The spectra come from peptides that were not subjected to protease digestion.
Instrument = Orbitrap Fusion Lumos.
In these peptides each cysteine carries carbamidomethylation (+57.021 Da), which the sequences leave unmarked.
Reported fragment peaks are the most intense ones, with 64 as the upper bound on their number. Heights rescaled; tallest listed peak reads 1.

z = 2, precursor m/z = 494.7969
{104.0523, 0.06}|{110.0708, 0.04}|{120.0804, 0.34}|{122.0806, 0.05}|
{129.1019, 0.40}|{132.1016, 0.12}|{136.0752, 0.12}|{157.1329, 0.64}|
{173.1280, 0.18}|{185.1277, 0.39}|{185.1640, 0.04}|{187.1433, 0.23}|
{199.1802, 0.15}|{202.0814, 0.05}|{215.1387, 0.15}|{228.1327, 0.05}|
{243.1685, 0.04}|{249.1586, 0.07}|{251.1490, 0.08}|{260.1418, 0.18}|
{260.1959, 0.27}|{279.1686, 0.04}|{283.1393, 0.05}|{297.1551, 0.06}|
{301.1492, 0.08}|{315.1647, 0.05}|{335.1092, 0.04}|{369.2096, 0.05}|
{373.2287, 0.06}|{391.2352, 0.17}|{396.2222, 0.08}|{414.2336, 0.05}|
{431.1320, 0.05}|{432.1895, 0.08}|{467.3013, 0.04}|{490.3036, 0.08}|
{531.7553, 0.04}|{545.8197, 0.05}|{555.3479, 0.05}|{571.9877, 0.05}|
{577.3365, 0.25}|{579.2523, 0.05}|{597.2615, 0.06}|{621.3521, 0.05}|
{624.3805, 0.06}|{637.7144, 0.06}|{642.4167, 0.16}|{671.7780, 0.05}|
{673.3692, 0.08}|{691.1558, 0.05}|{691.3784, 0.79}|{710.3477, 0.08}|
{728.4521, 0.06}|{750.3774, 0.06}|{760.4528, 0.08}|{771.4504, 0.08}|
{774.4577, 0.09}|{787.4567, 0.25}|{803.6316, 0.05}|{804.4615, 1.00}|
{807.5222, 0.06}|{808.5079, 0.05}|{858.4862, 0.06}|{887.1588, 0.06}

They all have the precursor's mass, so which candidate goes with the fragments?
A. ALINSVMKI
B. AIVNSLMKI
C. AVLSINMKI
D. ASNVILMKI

A (ALINSVMKI).

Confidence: near certain
Peak annotations:
immonium M 104.05
y(1) 132.10
a(2) 157.13
b(2) 185.13
internal NS 202.08
internal IN 228.13
y(2)-NH3 243.17
internal MK 260.14
y(2) 260.20
internal NSV-H2O 283.14
internal INS-H2O 297.16
internal NSV 301.15
internal INS 315.16
y(3) 391.24
internal INSV 414.23
internal NSVM 432.19
y(4) 490.30
y(5) 577.34
y(6)-H2O 673.37
y(6) 691.38
y(7) 804.46